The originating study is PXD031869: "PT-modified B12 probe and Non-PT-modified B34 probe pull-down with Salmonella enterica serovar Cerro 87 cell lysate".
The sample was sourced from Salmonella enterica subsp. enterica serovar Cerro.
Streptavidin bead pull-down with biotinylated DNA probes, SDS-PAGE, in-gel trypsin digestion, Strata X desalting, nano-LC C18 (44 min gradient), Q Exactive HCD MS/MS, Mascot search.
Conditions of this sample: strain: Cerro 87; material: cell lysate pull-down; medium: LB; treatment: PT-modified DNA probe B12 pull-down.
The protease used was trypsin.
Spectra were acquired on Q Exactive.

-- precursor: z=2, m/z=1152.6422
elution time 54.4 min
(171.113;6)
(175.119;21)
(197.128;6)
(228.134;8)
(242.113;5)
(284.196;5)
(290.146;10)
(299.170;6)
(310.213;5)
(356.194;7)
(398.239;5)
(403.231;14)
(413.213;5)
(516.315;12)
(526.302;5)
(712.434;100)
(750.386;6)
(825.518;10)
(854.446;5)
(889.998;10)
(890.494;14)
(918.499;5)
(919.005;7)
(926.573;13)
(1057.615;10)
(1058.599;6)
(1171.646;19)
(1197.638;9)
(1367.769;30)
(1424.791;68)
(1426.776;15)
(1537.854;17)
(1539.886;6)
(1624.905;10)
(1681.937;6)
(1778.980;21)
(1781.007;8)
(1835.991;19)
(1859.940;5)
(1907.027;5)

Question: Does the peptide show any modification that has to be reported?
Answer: No, none.

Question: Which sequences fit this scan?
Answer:
1) AVINAGPGSLGPVNMTIPVIIDR | high

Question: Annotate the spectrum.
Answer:
171.113  b2
175.119  y1
197.128  int. PV
228.134  int. IN
242.113  int. PGS
284.196  b3
290.146  y2
299.170  int. INA
310.213  int. IPV
356.194  int. INAG
398.239  b4
403.231  y3
516.315  y4
526.302  b6
712.434  y6
750.386  b9-NH3
825.518  y7
889.998  y17 2+
890.494  y17 2+ 13C
918.499  y18 2+
919.005  y18 2+ 13C
926.573  y8
1057.615  y9
1058.599  y21-H2O 2+
1171.646  y10
1367.769  y12
1424.791  y13
1537.854  y14
1624.905  y15
1681.937  y16
1778.980  y17
1835.991  y18
1907.027  y19

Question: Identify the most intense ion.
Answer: The annotation at m/z 712.434 is y6, which stands for the last 6 residues (PVIIDR), charge 1+.

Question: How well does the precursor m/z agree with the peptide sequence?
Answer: The mass error is +1.2 ppm, as the calculated m/z is 1152.6408.

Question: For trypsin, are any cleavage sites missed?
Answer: No site was missed.

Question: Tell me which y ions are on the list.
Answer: y1, y2, y3, y4, y6, y7, y8, y9, y10, y12, y13, y14, y15, y16, y17, y18 and y19.